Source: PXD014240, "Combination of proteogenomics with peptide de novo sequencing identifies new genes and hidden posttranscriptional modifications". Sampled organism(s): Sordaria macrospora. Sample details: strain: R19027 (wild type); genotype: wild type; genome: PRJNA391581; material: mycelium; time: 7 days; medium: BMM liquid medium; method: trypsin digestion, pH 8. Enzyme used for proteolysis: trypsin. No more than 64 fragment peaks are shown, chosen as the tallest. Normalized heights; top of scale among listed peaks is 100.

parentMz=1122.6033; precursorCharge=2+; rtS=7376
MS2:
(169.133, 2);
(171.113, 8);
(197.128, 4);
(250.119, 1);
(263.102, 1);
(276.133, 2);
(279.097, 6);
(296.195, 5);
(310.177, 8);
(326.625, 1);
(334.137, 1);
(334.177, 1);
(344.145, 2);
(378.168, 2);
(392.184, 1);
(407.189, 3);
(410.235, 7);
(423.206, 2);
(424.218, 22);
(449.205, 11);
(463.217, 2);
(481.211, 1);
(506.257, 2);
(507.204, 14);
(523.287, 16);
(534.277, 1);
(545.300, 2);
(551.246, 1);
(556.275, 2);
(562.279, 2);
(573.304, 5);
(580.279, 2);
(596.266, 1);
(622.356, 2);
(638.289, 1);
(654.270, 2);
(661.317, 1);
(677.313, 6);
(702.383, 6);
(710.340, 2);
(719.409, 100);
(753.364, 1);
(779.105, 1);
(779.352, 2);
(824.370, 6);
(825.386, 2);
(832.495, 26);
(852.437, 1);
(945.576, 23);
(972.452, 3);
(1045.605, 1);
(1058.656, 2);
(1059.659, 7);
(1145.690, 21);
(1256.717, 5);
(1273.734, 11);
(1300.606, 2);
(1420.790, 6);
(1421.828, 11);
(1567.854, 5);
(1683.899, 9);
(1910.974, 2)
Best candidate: AVYDLDFFQSILLPVVNYK [near certain]
Modified residues: none | Formula: C109H162N22O29 | Monoisotopic mass: 2243.1878 Da | Explained intensity: 76% | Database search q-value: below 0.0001 | Observed mass: 2243.192 Da | Residues the ladder does not order: A1-V2, F7-Q9, Y18-K19
Assigned peaks:
ion	m/z
internal PV-CO	169.133
b2	171.113
internal PV	197.128
internal DF	263.102
internal FQ	276.133
internal YD	279.097
internal PVV	296.195
y2	310.177
b3	334.177
internal DLD	344.145
internal VYD	378.168
internal YDL	392.184
y3-NH3	407.189
internal FFQ	423.206
y3	424.218
b4	449.205
y4-NH3	506.257
internal YDLD	507.204
y4	523.287
b5	562.279
internal PVVNY	573.304
y5	622.356
b6	677.313
y6-NH3	702.383
y6	719.409
y7	832.495
y8	945.576
y9	1058.656
y10	1145.690
y11-NH3	1256.717